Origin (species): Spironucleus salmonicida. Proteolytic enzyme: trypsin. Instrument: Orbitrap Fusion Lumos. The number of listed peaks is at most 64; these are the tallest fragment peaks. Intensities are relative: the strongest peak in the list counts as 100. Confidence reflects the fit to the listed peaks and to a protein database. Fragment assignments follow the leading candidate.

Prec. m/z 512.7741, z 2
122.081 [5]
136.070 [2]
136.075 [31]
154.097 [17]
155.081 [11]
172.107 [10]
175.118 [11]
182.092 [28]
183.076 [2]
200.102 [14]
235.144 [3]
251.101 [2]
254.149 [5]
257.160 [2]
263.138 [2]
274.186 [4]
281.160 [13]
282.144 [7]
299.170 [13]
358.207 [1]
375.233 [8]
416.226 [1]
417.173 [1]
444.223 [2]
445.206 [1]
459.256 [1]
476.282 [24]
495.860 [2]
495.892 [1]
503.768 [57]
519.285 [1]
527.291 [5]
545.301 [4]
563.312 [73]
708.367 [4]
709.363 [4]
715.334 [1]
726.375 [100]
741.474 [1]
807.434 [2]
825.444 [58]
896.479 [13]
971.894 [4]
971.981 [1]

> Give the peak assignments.
175.12,y(1) +R
274.19,y(2) +V
375.23,y(3) +T
476.28,y(4) +T
563.31,y(5) +S
726.38,y(6) +Y
825.44,y(7) +V
896.48,y(8) +A
200.10,b(2) +QA
299.17,b(3) +V
257.16,y(2)-NH3
358.21,y(3)-NH3
459.26,y(4)-NH3
545.30,y(5)-H2O
708.37,y(6)-H2O
807.43,y(7)-H2O
182.09,b(2)-H2O
183.08,b(2)-NH3
281.16,b(3)-H2O
282.14,b(3)-NH3
444.22,b(4)-H2O
445.21,b(4)-NH3
172.11,a(2)
503.77,precursor-H2O 2+
235.14,VY-CO internal
251.10,YS internal
263.14,VY internal
136.08,immonium Y

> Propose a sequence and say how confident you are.
QAVYSTTVR (99%)

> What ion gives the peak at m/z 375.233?
m/z 375.233 is due to y(3), that is, the last 3 residues (TVR), charge 1+.

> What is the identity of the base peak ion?
Peak m/z 726.375 -> y(6): the last 6 residues (YSTTVR), charge 1+.

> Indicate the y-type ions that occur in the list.
y1, y2, y3, y4, y5, y6, y7 and y8.